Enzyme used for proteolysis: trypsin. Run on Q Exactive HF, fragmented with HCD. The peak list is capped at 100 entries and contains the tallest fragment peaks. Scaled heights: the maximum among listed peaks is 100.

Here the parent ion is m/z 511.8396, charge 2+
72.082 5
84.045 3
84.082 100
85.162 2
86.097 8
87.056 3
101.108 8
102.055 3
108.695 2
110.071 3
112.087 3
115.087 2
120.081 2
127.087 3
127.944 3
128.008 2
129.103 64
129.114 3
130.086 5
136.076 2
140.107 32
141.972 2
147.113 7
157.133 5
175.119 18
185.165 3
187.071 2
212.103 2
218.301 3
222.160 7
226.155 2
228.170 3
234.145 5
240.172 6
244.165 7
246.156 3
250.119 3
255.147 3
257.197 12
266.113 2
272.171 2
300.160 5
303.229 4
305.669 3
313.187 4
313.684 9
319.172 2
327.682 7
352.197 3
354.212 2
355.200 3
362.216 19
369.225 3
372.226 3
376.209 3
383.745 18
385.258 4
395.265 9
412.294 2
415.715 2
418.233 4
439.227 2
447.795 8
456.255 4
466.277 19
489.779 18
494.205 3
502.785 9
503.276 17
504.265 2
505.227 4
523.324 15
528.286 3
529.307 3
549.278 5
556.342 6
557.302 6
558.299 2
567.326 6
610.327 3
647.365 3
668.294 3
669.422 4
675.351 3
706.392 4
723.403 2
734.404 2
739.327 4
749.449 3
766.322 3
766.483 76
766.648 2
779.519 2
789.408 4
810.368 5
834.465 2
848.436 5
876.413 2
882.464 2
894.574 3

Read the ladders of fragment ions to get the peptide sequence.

With a charge of 2+, the precursor at m/z 511.8396 amounts to 1021.665 Da as a neutral molecule.

Stepping through the y ions from the C-terminus, beginning from water plus a proton (19.018):
y1 147.113: +128.095 = K
y2 244.165: +97.052 = P
y3 372.226: +128.061 = Q
y? 556.342: +184.116 = a gap that could be A + L/I
y? 669.422: +113.080 = L/I
y? 766.483: +97.061 = P
y? 894.574: +128.091 = K
Remainder from the last y ion to MH+: 128.10 = K

The b series goes from the N-terminus, and its starting value is a proton (1.007):
b2 257.197: +256.190 = perhaps K + K
b? 779.519: +522.322 = a stretch of undetermined residues
Delta mass, final b ion to full peptide (MH+ minus water): 225.14 = a gap that could be K + P

These singly charged ions give only part of the sequence: KKPL{184.116}QPK. Each L may be isoleucine.

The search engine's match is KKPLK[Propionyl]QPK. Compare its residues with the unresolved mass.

184.116 = K[Propionyl] (calculated 184.121)
The peptide's calculated mass is 1021.665 Da.

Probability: 90%
Labelled peaks: {"Q-NH3 immonium": 84.05, "K-NH3 immonium": 84.08, "L/I immonium": 86.10, "a1": 101.11, "y1-H2O": 129.10, "y1-NH3": 130.09, "y1": 147.11, "y2-H2O": 226.16, "b2-NH3": 240.17, "y2": 244.17, "b2": 257.20, "y3-H2O": 354.21, "y3-NH3": 355.20, "y3": 372.23, "y6++": 383.75, "internal PLK[Propionyl]": 395.27, "y7++": 447.80, "internal PLK[Propionyl]Q": 523.32, "y4": 556.34, "y5": 669.42, "y6-NH3": 749.45, "y6": 766.48, "b6": 779.52, "y7": 894.57}